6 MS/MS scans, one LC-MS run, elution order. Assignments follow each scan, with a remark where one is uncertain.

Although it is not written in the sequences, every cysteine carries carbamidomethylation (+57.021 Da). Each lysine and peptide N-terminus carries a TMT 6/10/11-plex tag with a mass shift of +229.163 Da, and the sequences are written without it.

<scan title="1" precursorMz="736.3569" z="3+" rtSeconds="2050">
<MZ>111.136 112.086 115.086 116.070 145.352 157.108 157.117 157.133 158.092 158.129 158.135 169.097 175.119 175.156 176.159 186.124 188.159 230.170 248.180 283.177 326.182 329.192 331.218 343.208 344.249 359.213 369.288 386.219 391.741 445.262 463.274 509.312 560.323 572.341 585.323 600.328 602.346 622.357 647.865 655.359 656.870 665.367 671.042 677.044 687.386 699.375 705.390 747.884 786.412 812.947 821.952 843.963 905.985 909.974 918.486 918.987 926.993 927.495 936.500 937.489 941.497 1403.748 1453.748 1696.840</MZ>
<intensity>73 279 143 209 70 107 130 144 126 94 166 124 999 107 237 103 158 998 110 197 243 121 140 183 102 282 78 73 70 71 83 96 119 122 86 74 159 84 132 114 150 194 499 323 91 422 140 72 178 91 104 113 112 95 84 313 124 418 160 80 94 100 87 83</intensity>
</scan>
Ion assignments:
112.09	Imm-R-NH3
157.11	y1-H2O
158.09	y1-NH3
175.12	y1
230.17	intact tag
326.18	y3-NH3
331.22	a1
343.21	y3
359.21	b1
572.34	y9 2+
585.32	b3-NH3
602.35	b3
699.38	y7
786.41	y8
Peptide matches: {"ESRS(+79.97)QS(+79.97)KSPTGTPAR": 0.70, "ESRS(+79.97)QSKS(+79.97)PTGTPAR": 0.15, "ESRSQS(+79.97)KS(+79.97)PTGTPAR": 0.10}
The site of the modification is ambiguous.

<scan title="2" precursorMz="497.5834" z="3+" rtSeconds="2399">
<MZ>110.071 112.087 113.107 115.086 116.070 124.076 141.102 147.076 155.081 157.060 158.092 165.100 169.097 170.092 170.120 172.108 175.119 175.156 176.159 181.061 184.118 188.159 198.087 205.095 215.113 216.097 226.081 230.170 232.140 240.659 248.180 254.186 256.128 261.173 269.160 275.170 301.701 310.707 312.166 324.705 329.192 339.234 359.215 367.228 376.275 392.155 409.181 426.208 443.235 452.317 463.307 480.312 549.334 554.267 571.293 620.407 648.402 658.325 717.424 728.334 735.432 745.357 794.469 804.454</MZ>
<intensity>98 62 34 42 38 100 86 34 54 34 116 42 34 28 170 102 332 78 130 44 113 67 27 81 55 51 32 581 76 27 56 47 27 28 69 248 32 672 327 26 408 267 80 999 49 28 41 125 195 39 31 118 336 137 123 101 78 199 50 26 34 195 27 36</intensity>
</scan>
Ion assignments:
110.07	Imm-H
112.09	Imm-R-NH3
155.08	PG internal
158.09	y1-NH3
165.10	y3 2+
175.12	y1
184.12	b1 2+
198.09	SQ-H2O internal
215.11	y2-NH3
216.10	SQ internal
230.17	intact tag
232.14	y2
240.66	b2 2+
275.17	b3-H3PO4 2+
312.17	y3-NH3
324.71	b4-H3PO4 2+
329.19	y3
339.23	a1
367.23	b1
426.21	y4-NH3
443.24	y4
452.32	a2
480.31	b2
549.33	b3-H3PO4
554.27	y5-NH3
571.29	y5
648.40	b4-H3PO4
658.33	y6
728.33	y7-NH3
735.43	b5-H3PO4
745.36	y7
Peptide matches: {"HLS(+79.97)VSSQNPGR": 0.99}
Modifications: phosphorylation on S3
Precursor mass error: +2.8 ppm

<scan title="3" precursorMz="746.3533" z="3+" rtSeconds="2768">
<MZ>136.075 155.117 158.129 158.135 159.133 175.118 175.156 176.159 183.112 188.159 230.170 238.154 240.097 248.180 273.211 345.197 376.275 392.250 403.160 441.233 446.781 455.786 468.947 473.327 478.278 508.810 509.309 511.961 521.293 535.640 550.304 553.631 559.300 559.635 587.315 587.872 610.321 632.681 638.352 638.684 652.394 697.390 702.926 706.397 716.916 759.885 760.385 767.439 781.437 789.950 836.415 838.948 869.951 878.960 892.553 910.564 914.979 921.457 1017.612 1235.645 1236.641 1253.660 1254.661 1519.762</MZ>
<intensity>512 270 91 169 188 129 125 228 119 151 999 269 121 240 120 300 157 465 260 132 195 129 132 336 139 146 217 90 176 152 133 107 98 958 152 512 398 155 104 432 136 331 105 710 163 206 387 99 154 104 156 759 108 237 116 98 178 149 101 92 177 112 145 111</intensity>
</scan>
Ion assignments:
230.17	intact tag
345.20	b1
587.87	b4 2+
652.39	b5 2+
716.92	b6 2+
781.44	b7 2+
838.95	b8 2+
Peptide matches: {"DKKDEEEDM(+15.99)S(+79.97)LD": 0.90}
Modifications: oxidation on M9 and phosphorylation on S10
Precursor mass error: -2.1 ppm

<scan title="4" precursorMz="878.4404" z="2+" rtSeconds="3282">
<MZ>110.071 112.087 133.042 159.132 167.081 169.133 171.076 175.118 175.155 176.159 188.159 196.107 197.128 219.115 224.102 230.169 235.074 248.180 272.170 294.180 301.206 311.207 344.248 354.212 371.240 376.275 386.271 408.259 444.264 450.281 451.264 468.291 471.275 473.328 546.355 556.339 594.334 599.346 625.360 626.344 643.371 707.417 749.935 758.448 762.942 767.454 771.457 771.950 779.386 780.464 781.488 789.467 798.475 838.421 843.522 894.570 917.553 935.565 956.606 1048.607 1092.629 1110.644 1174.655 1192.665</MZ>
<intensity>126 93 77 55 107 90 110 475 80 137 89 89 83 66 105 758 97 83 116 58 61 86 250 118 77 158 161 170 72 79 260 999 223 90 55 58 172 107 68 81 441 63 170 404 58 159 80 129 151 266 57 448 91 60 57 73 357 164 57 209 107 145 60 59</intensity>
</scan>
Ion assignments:
112.09	Imm-R-NH3
175.12	y1
230.17	intact tag
294.18	PPV internal
354.21	y3-NH3
371.24	y3
386.27	b1
450.28	y4-H2O
451.26	y4-NH3
468.29	y4
546.36	a3
556.34	b3-H2O
594.33	y6-H3PO4
643.37	b4-H3PO4
707.42	y7-H3PO4
917.55	y9-H3PO4
Peptide matches: {"RSTS(+79.97)PIIGS(+79.97)PPVR": 0.85, "RS(+79.97)TSPIIGS(+79.97)PPVR": 0.05, "RST(+79.97)SPIIGS(+79.97)PPVR": 0.05}
The site of the modification is ambiguous.
Modifications: phosphorylation on S4 and phosphorylation on S9
Precursor mass error: -1.2 ppm

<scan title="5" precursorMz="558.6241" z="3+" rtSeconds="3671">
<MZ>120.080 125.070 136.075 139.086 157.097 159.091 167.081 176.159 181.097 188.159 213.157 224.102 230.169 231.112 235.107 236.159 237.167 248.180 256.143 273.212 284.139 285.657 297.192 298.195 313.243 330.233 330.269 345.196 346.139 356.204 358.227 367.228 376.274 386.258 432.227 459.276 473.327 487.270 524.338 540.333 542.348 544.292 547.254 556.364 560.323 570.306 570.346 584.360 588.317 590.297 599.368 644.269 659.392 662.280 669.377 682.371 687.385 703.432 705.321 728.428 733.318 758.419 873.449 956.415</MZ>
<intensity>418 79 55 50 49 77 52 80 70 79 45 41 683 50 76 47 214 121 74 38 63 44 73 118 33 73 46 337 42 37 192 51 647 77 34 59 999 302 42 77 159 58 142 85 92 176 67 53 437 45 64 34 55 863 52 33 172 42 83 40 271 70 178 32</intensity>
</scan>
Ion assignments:
120.08	Imm-F
230.17	intact tag
237.17	y2 2+
330.23	a1
358.23	b1
376.27	y1
459.28	a2
473.33	y2
487.27	b2
556.36	y3-H3PO4
560.32	a3
570.31	b3-H2O
588.32	b3
659.39	a4
669.38	b4-H2O
687.39	b4
703.43	y4-H3PO4
758.42	b5
873.45	b6
Peptide matches: {"QETVADFT(+79.97)PK": 0.99}
Modifications: phosphorylation on T8
Precursor mass error: +1.5 ppm

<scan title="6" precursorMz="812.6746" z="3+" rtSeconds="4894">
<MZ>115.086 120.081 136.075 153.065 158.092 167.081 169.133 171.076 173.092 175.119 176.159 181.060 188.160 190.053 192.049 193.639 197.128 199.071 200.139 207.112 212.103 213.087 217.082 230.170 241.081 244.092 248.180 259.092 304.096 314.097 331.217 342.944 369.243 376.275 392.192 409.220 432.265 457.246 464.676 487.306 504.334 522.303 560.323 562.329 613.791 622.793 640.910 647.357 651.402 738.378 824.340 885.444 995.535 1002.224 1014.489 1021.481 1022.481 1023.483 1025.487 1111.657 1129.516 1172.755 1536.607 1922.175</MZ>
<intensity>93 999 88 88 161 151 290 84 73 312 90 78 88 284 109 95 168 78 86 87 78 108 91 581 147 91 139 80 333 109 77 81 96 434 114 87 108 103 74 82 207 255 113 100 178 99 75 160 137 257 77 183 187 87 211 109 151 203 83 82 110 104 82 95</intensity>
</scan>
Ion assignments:
120.08	Imm-F
158.09	y1-NH3
175.12	y1
193.64	b1 2+
230.17	intact tag
392.19	y3-NH3
409.22	y3
522.30	y4
738.38	y6
885.44	y7
1014.49	y8
1129.52	y9
Peptide matches: {"RWSGNES(+79.97)T(+79.97)DEFSELSFR": 0.60, "RWS(+79.97)GNES(+79.97)TDEFSELSFR": 0.20, "RWS(+79.97)GNEST(+79.97)DEFSELSFR": 0.20}
The site of the modification is ambiguous.

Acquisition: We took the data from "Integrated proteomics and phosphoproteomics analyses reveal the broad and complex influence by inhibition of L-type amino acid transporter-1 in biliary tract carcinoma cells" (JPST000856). Source organism: Homo sapiens. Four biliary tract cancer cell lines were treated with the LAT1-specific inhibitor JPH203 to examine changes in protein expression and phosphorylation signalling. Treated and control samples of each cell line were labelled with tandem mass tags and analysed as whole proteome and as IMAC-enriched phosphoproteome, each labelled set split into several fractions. Experimental condition: strain: KKU-100; material: biliary tract cancer cells; extract: IMAC phosphopeptide enrichment. Proteins were cut into peptides with trypsin. The peptides were measured on Q Exactive.